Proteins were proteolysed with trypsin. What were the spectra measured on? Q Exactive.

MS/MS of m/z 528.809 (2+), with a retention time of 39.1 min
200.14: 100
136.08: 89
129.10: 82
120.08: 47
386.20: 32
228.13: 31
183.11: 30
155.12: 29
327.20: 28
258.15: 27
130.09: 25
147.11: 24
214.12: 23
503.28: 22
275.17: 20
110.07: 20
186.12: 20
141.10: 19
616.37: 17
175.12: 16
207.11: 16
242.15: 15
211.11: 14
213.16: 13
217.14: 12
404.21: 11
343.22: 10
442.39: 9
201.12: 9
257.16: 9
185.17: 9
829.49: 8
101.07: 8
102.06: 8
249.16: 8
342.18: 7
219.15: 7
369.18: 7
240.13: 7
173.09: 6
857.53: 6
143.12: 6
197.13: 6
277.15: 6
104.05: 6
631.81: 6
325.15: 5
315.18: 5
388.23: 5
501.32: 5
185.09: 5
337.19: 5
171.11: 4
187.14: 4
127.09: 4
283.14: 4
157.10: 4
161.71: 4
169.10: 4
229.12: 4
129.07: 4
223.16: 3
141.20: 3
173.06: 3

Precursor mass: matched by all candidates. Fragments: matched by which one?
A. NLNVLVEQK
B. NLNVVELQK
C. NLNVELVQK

Answer: A

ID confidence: 99%
Fragment ions:
| m/z | ion |
|---|---|
| 101.07 | imm. Q |
| 102.06 | imm. E |
| 129.10 | y1-18 |
| 130.09 | y1-17 |
| 147.11 | y1 |
| 200.14 | a2 |
| 211.11 | b2-17 |
| 228.13 | b2 |
| 257.16 | y2-18 |
| 258.15 | y2-17 |
| 275.17 | y2 |
| 325.15 | b3-17 |
| 327.20 | internal LNV |
| 342.18 | b3 |
| 386.20 | y3-18 |
| 404.21 | y3 |
| 503.28 | y4 |
| 616.37 | y5 |
| 829.49 | y7 |